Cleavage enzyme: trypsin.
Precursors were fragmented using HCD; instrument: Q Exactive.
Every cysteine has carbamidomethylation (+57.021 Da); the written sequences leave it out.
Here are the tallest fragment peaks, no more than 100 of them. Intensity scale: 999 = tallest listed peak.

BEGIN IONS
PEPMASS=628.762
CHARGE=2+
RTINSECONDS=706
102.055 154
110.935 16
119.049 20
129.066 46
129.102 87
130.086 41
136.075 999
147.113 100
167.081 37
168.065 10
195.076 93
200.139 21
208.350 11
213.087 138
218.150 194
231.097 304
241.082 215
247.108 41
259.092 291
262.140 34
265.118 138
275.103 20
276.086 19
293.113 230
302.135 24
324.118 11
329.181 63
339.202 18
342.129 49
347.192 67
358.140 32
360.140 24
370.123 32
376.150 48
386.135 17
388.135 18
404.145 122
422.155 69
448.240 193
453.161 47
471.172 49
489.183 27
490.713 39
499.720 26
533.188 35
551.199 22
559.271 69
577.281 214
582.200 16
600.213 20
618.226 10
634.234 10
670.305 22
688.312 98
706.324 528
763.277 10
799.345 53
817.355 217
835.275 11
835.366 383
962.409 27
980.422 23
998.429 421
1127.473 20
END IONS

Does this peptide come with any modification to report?
Yes - deamidation on Q2.

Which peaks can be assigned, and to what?
147.113  y1 +K
218.150  y2 +A
347.192  y3 +E
448.240  y4 +T
577.281  y5 +E
706.324  y6 +E
835.366  y7 +E
998.429  y8 +Y
499.720  y8 2+
1127.473  y9 +Q[Deamidated]
259.092  b2 +EQ[Deamidated]
422.155  b3 +Y
551.199  b4 +E
129.102  y1-H2O
130.086  y1-NH3
200.139  y2-H2O
329.181  y3-H2O
559.271  y5-H2O
688.312  y6-H2O
817.355  y7-H2O
980.422  y8-H2O
490.713  y8-H2O 2+
241.082  b2-H2O
404.145  b3-H2O
533.188  b4-H2O
102.055  a1
231.097  a2
265.118  internal Q[Deamidated]Y-CO
293.113  internal Q[Deamidated]Y
302.135  internal TEA
342.129  internal EET-H2O
360.140  internal EET
370.123  internal EEE-H2O
388.135  internal EEE
489.183  internal EEET
136.075  Imm-Y

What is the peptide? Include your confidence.
EQ[Deamidated]YEEETEAK
Assignment confidence: 0.99
Other contenders: n/a

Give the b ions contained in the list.
b2, b3 and b4.